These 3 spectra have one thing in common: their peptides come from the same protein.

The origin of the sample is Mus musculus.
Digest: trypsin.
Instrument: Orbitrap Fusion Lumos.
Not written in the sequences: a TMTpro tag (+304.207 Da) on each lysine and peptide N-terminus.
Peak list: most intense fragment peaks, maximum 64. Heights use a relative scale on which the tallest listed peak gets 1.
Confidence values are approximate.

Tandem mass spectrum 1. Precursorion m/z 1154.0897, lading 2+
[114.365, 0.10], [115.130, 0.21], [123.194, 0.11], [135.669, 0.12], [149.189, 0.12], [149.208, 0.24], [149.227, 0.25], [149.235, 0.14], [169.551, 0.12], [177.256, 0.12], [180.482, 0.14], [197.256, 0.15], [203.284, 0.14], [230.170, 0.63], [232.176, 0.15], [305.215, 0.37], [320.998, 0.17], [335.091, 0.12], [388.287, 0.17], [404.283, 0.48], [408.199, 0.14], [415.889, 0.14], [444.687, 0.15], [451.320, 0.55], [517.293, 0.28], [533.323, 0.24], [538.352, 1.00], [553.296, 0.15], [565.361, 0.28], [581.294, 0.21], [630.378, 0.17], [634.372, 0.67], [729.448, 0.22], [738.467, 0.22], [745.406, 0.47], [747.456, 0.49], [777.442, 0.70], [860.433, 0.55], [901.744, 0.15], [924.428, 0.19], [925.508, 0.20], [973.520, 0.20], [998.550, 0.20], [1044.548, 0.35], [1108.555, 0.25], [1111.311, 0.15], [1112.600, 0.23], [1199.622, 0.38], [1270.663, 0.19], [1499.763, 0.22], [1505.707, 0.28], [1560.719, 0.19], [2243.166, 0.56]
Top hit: M(+15.99)EIDDLASNMETVSK 0.99
Peaks accounted for: 305.215: intact tag | 451.320: y1 | 517.293: b2-CH4SO | 538.352: y2 | 553.296: a2 | 581.294: b2 | 630.378: b3-CH4SO | 738.467: y4 | 745.406: b4-CH4SO | 860.433: b5-CH4SO | 924.428: b5 | 973.520: b6-CH4SO | 998.550: y6 | 1044.548: b7-CH4SO | 1108.555: b7 | 1112.600: y7 | 1199.622: y8 | 1270.663: y9 | 1505.707: b11-CH4SO

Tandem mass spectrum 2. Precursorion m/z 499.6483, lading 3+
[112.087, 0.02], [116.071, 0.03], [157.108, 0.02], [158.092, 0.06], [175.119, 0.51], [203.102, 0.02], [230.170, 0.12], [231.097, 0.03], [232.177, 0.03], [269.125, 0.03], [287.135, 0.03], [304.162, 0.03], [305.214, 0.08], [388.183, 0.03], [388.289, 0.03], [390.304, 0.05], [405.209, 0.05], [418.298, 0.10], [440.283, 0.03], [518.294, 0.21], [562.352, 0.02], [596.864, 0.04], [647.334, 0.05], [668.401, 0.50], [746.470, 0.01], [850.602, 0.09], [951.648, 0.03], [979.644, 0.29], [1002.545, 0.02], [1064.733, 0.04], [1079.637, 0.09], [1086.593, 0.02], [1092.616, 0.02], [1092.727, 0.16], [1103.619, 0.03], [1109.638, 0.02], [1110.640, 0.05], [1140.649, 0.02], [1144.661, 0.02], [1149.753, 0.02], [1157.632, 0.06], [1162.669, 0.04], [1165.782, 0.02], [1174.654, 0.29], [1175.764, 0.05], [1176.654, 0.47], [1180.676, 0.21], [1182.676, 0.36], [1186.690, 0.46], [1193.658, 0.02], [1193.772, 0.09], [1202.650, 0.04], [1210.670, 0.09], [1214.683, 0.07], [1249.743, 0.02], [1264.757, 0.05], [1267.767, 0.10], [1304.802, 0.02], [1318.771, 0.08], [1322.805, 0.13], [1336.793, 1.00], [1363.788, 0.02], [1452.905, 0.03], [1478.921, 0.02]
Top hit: IKELTER 0.99
Peaks accounted for: 112.087: imm. R-NH3 | 157.108: y1-H2O | 158.092: y1-NH3 | 175.119: y1 | 287.135: y2-NH3 | 304.162: y2 | 305.214: intact tag | 388.183: y3-NH3 | 390.304: a1 | 405.209: y3 | 418.298: b1 | 518.294: y4 | 647.334: y5 | 850.602: b2 | 951.648: a3 | 979.644: b3 | 1064.733: a4 | 1079.637: y6 | 1092.727: b4 | 1165.782: a5 | 1175.764: b5-H2O | 1193.772: b5 | 1304.802: b6-H2O

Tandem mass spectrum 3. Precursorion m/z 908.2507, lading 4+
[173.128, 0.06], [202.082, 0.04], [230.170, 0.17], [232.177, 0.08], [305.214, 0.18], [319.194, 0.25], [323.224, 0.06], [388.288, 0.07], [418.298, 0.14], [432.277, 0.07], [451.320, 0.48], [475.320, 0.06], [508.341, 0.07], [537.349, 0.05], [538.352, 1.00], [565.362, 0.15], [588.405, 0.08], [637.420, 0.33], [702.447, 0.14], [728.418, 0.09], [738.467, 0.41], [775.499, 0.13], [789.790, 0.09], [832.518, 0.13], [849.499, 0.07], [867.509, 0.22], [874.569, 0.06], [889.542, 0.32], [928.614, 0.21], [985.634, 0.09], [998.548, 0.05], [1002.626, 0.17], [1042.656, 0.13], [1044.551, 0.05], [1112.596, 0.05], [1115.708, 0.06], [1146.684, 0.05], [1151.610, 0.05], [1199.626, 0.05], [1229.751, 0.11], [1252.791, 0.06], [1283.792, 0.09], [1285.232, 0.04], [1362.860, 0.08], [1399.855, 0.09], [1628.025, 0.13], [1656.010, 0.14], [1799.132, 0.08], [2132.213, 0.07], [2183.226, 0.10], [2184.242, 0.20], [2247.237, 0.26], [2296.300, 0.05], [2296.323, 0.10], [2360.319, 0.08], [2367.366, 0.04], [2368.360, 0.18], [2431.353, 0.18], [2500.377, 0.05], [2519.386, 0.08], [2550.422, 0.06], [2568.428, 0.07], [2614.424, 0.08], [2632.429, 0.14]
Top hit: EKSELKM(+15.99)EIDDLASNMETVSK 0.99
Peaks accounted for: 202.082: int SN | 305.214: intact tag | 451.320: y1 | 538.352: y2 | 637.420: y3 | 738.467: y4 | 849.499: y5-H2O | 867.509: y5 | 998.548: y6 | 1112.596: y7 | 1199.626: y8 | 1628.025: b6 | 2132.213: b10 | 2183.226: b11-CH4SO | 2184.242: b11-CH4SO+i | 2247.237: b11 | 2296.323: b12-CH4SO | 2360.319: b12 | 2367.366: b13-CH4SO | 2431.353: b13 | 2500.377: b14-H2O | 2568.428: b15-CH4SO | 2614.424: b15-H2O | 2632.429: b15

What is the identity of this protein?
Myosin-4 (Myh4, Q5SX39).